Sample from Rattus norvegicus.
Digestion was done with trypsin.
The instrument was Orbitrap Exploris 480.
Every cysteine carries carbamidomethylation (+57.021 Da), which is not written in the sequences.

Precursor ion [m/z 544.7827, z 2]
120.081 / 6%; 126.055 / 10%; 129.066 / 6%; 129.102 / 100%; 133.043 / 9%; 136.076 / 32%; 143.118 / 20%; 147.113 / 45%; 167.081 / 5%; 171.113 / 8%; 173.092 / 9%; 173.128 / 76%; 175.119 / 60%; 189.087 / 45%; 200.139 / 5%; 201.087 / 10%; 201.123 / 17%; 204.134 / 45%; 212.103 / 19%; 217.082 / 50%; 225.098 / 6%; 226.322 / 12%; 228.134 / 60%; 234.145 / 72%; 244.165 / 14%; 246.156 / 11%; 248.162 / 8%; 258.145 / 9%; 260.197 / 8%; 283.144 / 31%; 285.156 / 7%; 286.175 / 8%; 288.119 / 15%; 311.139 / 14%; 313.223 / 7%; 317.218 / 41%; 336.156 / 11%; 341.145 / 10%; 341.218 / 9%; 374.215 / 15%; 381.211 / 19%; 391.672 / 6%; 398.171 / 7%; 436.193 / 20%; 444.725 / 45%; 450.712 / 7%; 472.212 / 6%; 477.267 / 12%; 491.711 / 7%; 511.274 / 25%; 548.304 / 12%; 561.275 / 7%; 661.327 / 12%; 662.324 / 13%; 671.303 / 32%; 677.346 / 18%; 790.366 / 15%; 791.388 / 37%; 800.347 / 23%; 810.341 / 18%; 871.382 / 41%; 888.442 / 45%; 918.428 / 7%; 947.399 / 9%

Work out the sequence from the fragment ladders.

Neutral precursor mass: 1087.551 Da, from m/z 544.7827 at charge 2+.

With water plus a proton (19.018) as the starting point, the y ladder from the C-terminus reads:
y1 147.113: +128.095 = K
y2 248.162: +101.049 = T
y4 477.267: +229.105 = a gap that may be Q + T (this step gives no order)
y5 548.304: +71.037 = A
y6 677.346: +129.042 = E
y7 791.388: +114.042 = N
y8 888.442: +97.054 = P
Mass difference, last y ion to MH+: 200.12 = a gap that may be L/I + S, or T + V (this step gives no order)

Reading, N- to C-terminus: [gap 200.12]PNEA[gap 229.105]TK (unresolved stretches are given as masses).

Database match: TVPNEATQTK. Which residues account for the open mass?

- TV: calculated 200.116, observed 200.12
- TQ: calculated 229.106, observed 229.105
The peptide's calculated mass is 1087.551 Da.

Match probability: 99%
Assigned peaks: 129.102 (y1-H2O), 173.128 (a2), 444.725 (y8++), 147.113 (y1), 888.442 (y8), 791.388 (y7), 677.346 (y6), 201.123 (b2), 477.267 (y4), 548.304 (y5), 341.145 (int(PNE)), 248.162 (y2)